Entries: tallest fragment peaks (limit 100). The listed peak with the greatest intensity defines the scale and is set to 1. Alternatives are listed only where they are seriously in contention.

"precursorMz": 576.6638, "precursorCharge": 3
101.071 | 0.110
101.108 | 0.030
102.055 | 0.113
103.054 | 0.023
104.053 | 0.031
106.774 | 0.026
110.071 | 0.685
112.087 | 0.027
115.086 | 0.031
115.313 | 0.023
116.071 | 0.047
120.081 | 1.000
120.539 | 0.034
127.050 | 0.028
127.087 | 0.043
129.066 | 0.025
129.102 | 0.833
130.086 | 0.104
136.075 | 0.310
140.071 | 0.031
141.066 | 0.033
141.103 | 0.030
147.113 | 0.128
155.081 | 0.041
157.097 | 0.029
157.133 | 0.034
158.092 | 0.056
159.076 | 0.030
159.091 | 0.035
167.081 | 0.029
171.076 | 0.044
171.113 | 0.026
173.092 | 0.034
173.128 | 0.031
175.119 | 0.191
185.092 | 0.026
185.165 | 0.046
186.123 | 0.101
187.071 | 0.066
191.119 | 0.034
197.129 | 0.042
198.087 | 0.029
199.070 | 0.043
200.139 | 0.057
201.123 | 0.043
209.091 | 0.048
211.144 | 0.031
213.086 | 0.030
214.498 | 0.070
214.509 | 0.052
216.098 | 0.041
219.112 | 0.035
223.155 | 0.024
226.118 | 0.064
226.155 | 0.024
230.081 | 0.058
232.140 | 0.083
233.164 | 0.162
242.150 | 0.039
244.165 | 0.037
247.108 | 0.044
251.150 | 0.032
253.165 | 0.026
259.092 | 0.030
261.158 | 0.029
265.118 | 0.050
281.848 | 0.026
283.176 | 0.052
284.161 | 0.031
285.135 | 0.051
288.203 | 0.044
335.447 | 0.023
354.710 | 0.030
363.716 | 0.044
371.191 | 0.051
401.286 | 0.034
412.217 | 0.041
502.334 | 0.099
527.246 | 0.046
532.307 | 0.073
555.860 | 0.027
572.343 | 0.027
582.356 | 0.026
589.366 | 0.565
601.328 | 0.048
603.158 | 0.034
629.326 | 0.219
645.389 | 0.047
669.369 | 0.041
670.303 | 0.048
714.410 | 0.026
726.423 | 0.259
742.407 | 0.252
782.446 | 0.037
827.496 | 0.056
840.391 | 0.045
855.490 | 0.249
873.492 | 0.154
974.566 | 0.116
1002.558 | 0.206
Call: LRETEILFHSTLLR (confident)
Calculated mass: 1726.9730 Da; Explained intensity: 54%; Cleavages seen: 9 of 13; Source protein: Nucleolar protein 6 (Nol6, Q8R5K4); Position in protein: 81-94; Taxon: Mus musculus; Residues whose order the peaks leave open: L1-E5
Annotation:
- imm. E, 102.055
- imm. H, 110.071
- imm. R-NH3, 112.087
- imm. F, 120.081
- b2-NH3++, 127.087
- y1-NH3, 158.092
- y1, 175.119
- internal-LF-CO, 233.164
- b2-NH3, 253.165
- internal-LF, 261.158
- internal-FH, 285.135
- y2, 288.203
- y6-H2O++, 354.710
- y6++, 363.716
- y3, 401.286
- y4, 502.334
- y5-NH3, 572.343
- y5, 589.366
- a5, 601.328
- b5, 629.326
- a6, 714.410
- y6, 726.423
- b6, 742.407
- a7, 827.496
- b7, 855.490
- y7, 873.492
- a8, 974.566
- b8, 1002.558

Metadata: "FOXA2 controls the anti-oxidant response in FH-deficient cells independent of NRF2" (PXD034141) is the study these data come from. Sample origin: Mus musculus. Sample conditions: strain: Fh1-/- clone 1 cell line; material: cells; genotype: Fh1 knockout; time: 48 hours culture; extract: RIME immunoprecipitation, on-bead tryptic digest. Peptides were produced with trypsin as the protease. Data were collected with HCD fragmentation on Q Exactive HF.